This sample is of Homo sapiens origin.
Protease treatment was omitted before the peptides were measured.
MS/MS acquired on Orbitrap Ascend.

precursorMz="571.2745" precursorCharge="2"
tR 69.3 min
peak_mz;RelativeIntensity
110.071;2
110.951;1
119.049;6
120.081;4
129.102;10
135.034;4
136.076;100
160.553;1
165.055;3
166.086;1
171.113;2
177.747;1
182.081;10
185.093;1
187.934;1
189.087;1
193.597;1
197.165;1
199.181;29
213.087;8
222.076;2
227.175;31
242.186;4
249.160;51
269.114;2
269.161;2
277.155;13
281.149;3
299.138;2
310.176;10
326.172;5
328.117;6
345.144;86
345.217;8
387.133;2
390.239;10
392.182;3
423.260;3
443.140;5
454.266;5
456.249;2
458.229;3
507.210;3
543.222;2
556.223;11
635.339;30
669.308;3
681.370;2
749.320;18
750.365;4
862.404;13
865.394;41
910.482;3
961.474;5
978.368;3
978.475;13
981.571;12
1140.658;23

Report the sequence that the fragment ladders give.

Precursor record: m/z 571.2745 | charge 2+ | neutral mass 1140.534 Da.

y ions read from the C-terminal end; the starting point is water plus a proton (19.018):
y1 182.081: +163.063 = Y
y2 310.176: +128.095 = K
y3 423.260: +113.084 = L/I
y5 635.339: +212.079 = possibly D + P
y6 750.365: +115.026 = D
y7 865.394: +115.029 = D
y8 978.475: +113.081 = L/I
From the last y ion up to MH+: 163.07 = Y

Stepping through the b ions from the N-terminus, beginning from a proton (1.007):
b2 277.155: +276.148 = possibly L/I + Y
b3 392.182: +115.027 = D
b4 507.210: +115.028 = D

Together the steps give YLDD{212.079}LKY, with each open stretch written as its mass. Any L could be I.

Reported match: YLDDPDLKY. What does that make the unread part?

212.079 Da is PD, whose residues add up to 212.080.
Calculated mass 1140.534 Da; observed 1140.534 Da.

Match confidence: confident, 99%
Ions assigned: {"immonium Y": 136.076, "y1": 182.081, "int(DP-CO)": 185.093, "int(DP)": 213.087, "int(LK)": 242.186, "a2": 249.160, "b2": 277.155, "y2": 310.176, "int(PDL)": 326.172, "b3": 392.182, "y3": 423.260, "int(DDPD)": 443.140, "int(PDLK)": 454.266, "b4": 507.210, "y5": 635.339, "y6": 750.365, "y7": 865.394, "y8": 978.475}